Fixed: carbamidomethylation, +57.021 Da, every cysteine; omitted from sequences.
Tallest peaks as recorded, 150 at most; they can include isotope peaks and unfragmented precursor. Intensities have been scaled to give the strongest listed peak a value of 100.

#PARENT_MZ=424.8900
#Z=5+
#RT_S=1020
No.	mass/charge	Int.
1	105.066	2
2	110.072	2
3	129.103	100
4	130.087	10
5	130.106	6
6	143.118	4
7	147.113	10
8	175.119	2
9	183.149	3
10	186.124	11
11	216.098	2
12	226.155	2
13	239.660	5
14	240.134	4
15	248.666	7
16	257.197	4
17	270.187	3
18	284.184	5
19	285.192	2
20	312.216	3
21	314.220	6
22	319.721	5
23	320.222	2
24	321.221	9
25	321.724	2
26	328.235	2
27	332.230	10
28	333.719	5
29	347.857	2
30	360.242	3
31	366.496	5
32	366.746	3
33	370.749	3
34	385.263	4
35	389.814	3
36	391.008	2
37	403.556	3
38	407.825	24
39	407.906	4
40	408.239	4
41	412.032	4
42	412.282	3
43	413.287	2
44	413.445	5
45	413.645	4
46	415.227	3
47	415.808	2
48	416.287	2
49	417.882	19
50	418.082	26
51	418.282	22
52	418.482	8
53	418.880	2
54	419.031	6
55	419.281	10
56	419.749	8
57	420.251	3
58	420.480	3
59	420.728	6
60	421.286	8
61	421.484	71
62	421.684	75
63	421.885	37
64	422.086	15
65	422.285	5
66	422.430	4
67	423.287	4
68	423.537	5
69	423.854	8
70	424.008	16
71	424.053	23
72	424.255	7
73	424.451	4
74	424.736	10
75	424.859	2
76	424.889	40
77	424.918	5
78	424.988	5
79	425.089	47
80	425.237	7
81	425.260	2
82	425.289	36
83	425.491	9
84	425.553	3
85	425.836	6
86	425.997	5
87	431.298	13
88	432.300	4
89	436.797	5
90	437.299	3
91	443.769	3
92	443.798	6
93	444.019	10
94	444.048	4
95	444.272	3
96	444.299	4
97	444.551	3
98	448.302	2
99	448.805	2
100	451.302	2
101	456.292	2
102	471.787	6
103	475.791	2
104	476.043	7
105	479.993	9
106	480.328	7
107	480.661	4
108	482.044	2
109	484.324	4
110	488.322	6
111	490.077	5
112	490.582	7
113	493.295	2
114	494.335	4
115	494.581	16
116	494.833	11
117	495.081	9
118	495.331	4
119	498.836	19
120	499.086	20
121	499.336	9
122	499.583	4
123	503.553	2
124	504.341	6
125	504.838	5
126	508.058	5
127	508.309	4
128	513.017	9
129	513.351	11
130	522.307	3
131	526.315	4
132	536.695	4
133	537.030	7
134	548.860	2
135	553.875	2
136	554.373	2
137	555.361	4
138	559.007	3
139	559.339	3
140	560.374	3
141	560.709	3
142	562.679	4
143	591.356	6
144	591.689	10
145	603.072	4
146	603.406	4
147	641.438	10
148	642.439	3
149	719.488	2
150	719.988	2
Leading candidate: KGKKAAVGVKKQKKPLVGKK, probability 99%
Modifications: none | Elemental formula: C97H182N30O22 | Precursor mass error: +4.3 ppm | Cleavages seen: 12 of 19 | Source protein: Large ribosomal subunit protein uL4 (RPL4, P36578) | Location: 381-400 | Neutral mass: 2119.414 Da
Matched peaks:
129.103  y1-H2O
421.684  precursor-NH3⁵⁺ 13C
421.484  precursor-NH3⁵⁺
425.089  precursor⁵⁺ 13C
424.889  precursor⁵⁺
421.885  precursor-NH3⁵⁺ 13C2
425.289  precursor⁵⁺ 13C2
422.086  precursor-NH3⁵⁺ 13C3
431.298  y4
513.351  b5
186.124  b2
147.113  y1
641.438  y6
130.087  y1-NH3
332.230  y3
321.221  y6²⁺
425.491  precursor⁵⁺ 13C3
513.017  y14³⁺
479.993  y13³⁺
421.286  precursor-H2O⁵⁺
248.666  b5-NH3²⁺
537.030  y15³⁺ 13C
480.328  y13³⁺ 13C
130.106  y1-H2O 13C
314.220  b3
333.719  b7-NH3²⁺
284.184  b6-NH3²⁺
603.406  y17³⁺ 13C
480.661  y13³⁺ 13C2
603.072  y17³⁺
495.331  internal PLVGK
432.300  y4 13C
257.197  y2-H2O
536.695  y15³⁺
484.324  b10²⁺
560.374  y16³⁺
560.709  y16³⁺ 13C
642.439  y6 13C
321.724  y6²⁺ 13C
413.287  y4-H2O
285.192  internal GVK
719.488  y13²⁺
328.235  internal KKA
451.302  b13³⁺
719.988  y13²⁺ 13C

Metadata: Taxonomy: Homo sapiens. Sample details: strain: K562; material: cytoplasmic fraction; extract: total protein; method: nanoLC-MS/MS Q Exactive Plus, data-dependent; fraction: unfractionated. The sample was digested using trypsin. Fragmentation technique: HCD.